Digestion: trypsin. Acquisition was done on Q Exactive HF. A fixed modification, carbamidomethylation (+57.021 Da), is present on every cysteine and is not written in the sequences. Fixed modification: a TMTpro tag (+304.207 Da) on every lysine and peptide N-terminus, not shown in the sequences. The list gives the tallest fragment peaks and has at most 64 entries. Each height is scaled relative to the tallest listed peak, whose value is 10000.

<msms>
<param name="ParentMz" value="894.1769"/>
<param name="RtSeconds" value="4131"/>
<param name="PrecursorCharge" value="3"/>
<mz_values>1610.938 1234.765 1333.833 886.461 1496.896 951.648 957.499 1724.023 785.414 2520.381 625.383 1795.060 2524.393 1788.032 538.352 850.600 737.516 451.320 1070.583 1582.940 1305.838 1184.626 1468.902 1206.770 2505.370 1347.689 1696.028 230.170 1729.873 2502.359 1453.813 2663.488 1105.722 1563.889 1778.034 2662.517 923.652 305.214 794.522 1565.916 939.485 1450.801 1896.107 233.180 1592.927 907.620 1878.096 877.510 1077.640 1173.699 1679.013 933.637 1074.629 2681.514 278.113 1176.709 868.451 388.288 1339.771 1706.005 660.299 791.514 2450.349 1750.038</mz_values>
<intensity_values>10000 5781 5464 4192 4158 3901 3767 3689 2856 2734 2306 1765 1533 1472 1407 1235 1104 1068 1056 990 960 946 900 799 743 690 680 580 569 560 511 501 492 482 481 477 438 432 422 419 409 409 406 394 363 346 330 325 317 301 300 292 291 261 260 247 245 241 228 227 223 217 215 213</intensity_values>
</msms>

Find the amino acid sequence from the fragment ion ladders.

The 3+ precursor at m/z 894.1769 corresponds to a neutral mass of 2679.509 Da.

Start at 19.018 (water plus a proton) and follow the y series from the C-terminus:
y1 451.320: +432.302 = K(+304.21)
y2 538.352: +87.032 = S
y3 625.383: +87.031 = S
y4 785.414: +160.031 = C(+57.02)
y5 886.461: +101.047 = T
y6 957.499: +71.038 = A
y7 1070.583: +113.084 = L/I
y8 1184.626: +114.043 = N
y9 1347.689: +163.063 = Y
y ion 1729.873: +382.184 = an unresolved gap
From: last y ion; to: whole peptide (MH+); difference: 950.64 = an unresolved gap

b series read N-terminus first; origin at a proton (1.007):
b1 737.516: +736.509 = K(+304.21) with the terminal +304.21
b2 850.600: +113.084 = L/I
b3 951.648: +101.048 = T
b5 1105.722: +154.074 = possibly G + P
b6 1234.765: +129.043 = E
b7 1333.833: +99.068 = V
b8 1496.896: +163.063 = Y
b9 1610.938: +114.042 = N
b10 1724.023: +113.085 = L/I
b11 1795.060: +71.037 = A
b12 1896.107: +101.047 = T

So far the sequence reads KLT{154.074}EVYNLATCSSK, with masses in place of the unread parts. I and L are not distinguished.

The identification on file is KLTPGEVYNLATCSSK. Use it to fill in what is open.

The gap of 154.074 is PG, calculated 154.074.
Its calculated mass is 2679.509 Da, and the precursor gives 2679.509.

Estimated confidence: 99%
Matched peaks: 278.113 [internal YN], 305.214 [tag ion], 451.320 [y1], 538.352 [y2], 625.383 [y3], 660.299 [internal PGEVYN], 737.516 [b1], 785.414 [y4], 850.600 [b2], 868.451 [y5-H2O], 886.461 [y5], 923.652 [a3], 933.637 [b3-H2O], 939.485 [y6-H2O], 951.648 [b3], 957.499 [y6], 1070.583 [y7], 1105.722 [b5], 1184.626 [y8], 1206.770 [a6], 1234.765 [b6], 1305.838 [a7], 1333.833 [b7], 1347.689 [y9], 1468.902 [a8], 1496.896 [b8], 1582.940 [a9], 1592.927 [b9-H2O], 1610.938 [b9], 1696.028 [a10], 1706.005 [b10-H2O], 1724.023 [b10], 1729.873 [y13], 1778.034 [b11-NH3], 1795.060 [b11], 1878.096 [b12-H2O], 1896.107 [b12]